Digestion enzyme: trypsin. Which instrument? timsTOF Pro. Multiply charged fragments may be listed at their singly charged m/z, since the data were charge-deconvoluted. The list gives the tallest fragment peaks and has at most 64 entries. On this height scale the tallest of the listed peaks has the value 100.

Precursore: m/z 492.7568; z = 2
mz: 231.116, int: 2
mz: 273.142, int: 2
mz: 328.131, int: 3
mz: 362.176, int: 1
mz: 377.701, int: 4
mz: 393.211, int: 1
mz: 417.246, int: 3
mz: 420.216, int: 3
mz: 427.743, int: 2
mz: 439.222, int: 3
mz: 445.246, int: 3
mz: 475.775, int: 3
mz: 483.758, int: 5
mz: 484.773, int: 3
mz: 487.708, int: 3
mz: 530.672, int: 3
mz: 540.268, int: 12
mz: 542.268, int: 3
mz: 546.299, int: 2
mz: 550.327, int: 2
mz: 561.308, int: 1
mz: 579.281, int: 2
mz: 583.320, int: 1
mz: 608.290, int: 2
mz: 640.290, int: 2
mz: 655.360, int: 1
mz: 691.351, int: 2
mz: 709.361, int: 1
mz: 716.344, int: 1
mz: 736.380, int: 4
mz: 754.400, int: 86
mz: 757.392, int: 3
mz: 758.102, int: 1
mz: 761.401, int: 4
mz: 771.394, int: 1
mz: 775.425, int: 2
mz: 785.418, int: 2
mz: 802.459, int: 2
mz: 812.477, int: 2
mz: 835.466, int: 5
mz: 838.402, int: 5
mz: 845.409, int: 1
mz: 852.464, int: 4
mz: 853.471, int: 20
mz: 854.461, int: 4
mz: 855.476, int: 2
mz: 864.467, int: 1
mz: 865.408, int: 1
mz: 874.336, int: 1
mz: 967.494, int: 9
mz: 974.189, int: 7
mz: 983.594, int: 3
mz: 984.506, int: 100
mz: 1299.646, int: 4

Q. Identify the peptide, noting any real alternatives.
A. MVK[hydroxyisobutyryl]TYEK
Assignment confidence: 0.90

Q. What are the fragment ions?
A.
231.12 b2+
377.70 y5++
417.25 a3+
439.22 y3+
445.25 b3+
483.76 precursor-H2O++
540.27 y4+
546.30 b4+
691.35 b5-H2O+
709.36 b5+
736.38 y5-H2O+
754.40 y5+
835.47 y6-H2O+
838.40 b6+
853.47 y6+
984.51 precursor+

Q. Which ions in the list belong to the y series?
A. y3, y4, y5 and y6.

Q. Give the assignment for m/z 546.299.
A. It is b4+ at m/z 546.299: the first 4 residues (MVKT), charge 1+.

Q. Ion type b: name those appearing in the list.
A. b2, b3, b4, b5 and b6.